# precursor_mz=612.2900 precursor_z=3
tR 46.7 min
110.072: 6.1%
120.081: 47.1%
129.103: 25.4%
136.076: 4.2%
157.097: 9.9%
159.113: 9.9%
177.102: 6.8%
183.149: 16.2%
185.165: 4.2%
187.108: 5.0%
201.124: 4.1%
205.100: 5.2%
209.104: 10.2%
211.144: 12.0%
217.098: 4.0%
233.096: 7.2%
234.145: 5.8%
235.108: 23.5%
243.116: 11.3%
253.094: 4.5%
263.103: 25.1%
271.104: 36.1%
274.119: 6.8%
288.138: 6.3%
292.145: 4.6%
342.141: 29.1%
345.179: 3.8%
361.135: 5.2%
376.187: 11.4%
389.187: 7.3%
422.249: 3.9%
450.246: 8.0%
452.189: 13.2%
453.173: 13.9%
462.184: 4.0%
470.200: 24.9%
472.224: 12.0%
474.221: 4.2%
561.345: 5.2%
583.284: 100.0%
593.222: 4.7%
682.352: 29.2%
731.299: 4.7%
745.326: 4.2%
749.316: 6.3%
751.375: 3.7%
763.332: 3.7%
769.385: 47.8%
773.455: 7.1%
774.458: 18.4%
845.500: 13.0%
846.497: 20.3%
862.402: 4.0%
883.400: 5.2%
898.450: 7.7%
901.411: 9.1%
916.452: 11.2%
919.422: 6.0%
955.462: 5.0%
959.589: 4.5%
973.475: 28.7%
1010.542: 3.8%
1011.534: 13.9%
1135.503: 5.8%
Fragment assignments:
- immonium H, 110.07
- immonium F, 120.08
- a2, 129.10
- b2, 157.10
- int. SV-CO, 159.11
- int. SV, 187.11
- int. MT-CO, 205.10
- int. AH, 209.10
- int. FS-H2O, 217.10
- int. MT, 233.10
- int. FS, 235.11
- y2-H2O, 253.09
- y2, 271.10
- b3, 288.14
- y5^2, 292.15
- y3, 342.14
- int. TGSD, 361.14
- y7-H2O^2, 376.19
- b4, 389.19
- int. IQAH, 450.25
- y4-H2O, 452.19
- y4-NH3, 453.17
- y4, 470.20
- b5-H2O, 472.22
- y5, 583.28
- y6, 682.35
- b8-H2O, 731.30
- b8, 749.32
- y7-H2O, 751.38
- y7, 769.39
- b9, 862.40
- y8-H2O, 898.45
- b10-H2O, 901.41
- y8, 916.45
- b10, 919.42
- y9-H2O, 955.46
- y9, 973.48
- b12-H2O, 1135.50
Shortlist:
1) GVMTTGSDIGFSVIQAHD, very likely
Modifications: none
Chemical formula: C78H123N21O28S
Theoretical neutral mass: 1833.8567 Da
Precursor mass error: -4.7 ppm
Backbone bonds with an ion: 12 of 17
Protein match: Nuclear pore membrane glycoprotein 210 (NUP210, Q8TEM1)
Position in protein: 501-518
Protein's organism: Homo sapiens
Measured neutral mass: 1833.848 Da
Residues the ladder does not order: G1-V2, T5-D8, H17-D18

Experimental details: The sample derives from Homo sapiens. Fragmentation was done with HCD.